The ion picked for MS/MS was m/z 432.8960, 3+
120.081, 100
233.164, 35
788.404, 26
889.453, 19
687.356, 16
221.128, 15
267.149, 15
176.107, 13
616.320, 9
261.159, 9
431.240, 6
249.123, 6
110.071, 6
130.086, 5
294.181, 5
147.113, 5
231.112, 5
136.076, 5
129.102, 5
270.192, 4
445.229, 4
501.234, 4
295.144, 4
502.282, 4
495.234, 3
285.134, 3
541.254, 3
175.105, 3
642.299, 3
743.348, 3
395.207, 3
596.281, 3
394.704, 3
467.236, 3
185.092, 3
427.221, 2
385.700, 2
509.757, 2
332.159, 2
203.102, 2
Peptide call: LFFTTANAHFK (99%)
Modifications: none | Calculated monoisotopic mass: 1295.6663 Da | Matched intensity: 86% | Bonds covered: 9 of 10 | Precursor neutral mass: 1295.666 Da | Stretches of unproven order: L1-F2
Ions assigned: 110.071 immonium H; 120.081 immonium F; 129.102 y1-H2O; 130.086 y1-NH3; 147.113 y1; 185.092 internal-TT-H2O; 203.102 internal-TT; 221.128 internal-FT-CO; 231.112 internal-FT-H2O; 233.164 a2; 249.123 internal-FT; 261.159 b2; 267.149 internal-FF-CO; 285.134 internal-HF; 294.181 y2; 295.144 internal-FF; 385.700 y7-H2O++; 394.704 y7++; 427.221 parent-NH3+++; 431.240 y3; 445.229 y8++; 502.282 y4; 509.757 y9-H2O++; 616.320 y5; 687.356 y6; 788.404 y7; 889.453 y8

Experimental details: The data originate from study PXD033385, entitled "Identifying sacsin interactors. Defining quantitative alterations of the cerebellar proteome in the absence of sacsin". Organisms in this study: Homo sapiens and Mus musculus. Conditions of this sample: strain: C57BL/6; material: cerebellum; genotype: wild type; extract: whole tissue lysate (8 M urea); method: Orbitrap Exploris 480. The sample was digested using trypsin. The method of fragmentation was HCD.